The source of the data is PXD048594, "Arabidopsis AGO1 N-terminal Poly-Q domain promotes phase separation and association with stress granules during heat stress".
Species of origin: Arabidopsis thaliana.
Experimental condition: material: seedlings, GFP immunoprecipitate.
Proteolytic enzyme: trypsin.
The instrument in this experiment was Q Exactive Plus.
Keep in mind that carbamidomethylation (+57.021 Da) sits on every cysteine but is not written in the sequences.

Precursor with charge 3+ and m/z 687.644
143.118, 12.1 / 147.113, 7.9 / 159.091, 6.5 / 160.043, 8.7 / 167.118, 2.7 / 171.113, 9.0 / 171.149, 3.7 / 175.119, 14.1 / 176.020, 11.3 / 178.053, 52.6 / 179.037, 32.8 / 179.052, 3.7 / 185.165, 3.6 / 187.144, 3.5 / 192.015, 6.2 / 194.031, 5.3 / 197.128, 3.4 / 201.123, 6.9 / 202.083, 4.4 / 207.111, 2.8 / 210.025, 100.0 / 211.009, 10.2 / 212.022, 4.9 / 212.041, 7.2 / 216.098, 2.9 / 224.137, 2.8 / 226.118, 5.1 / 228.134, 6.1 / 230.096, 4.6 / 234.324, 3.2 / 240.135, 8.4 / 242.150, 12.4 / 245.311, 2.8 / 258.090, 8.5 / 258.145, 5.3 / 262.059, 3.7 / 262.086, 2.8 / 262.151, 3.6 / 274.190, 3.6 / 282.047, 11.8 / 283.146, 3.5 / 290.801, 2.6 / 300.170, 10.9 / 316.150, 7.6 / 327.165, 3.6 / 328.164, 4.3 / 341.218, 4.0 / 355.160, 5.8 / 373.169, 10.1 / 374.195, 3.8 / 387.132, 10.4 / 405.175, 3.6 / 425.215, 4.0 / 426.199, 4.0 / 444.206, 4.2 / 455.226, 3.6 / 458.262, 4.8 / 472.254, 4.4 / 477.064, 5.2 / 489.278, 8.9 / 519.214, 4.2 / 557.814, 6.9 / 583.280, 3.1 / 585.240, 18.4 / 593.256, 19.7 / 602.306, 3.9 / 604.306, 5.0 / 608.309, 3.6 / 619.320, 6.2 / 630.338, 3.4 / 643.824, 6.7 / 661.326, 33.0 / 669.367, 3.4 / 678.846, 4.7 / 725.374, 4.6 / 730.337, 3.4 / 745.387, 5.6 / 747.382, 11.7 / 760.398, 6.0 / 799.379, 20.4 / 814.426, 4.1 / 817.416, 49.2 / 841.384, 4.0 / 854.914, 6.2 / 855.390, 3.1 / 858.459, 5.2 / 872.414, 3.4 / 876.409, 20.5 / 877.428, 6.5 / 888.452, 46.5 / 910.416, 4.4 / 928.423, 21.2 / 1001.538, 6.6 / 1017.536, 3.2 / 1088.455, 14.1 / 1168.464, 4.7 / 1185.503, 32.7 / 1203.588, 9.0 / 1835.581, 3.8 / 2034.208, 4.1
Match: KQTNFQEPCELTCYSR
Confidence in the match: very high
Formula: C86H133N25O30S2; Matched intensity: 23%; Residues whose order the peaks leave open: K1-N4, L11-T12
Ion assignments:
y1: 175.119
y2: 262.151
y3: 425.215
y4: 585.240
y6: 799.379
y7: 928.423
y8: 1088.455
y9: 1185.503
y9^2+: 593.256
b4: 472.254
b5: 619.320
b6: 747.382
b6^2+: 374.195
y7-H2O: 910.416
y9-NH3: 1168.464
b2-NH3: 240.135
b4-NH3: 455.226
QEP internal: 355.160
EPC internal: 387.132
FQE internal: 405.175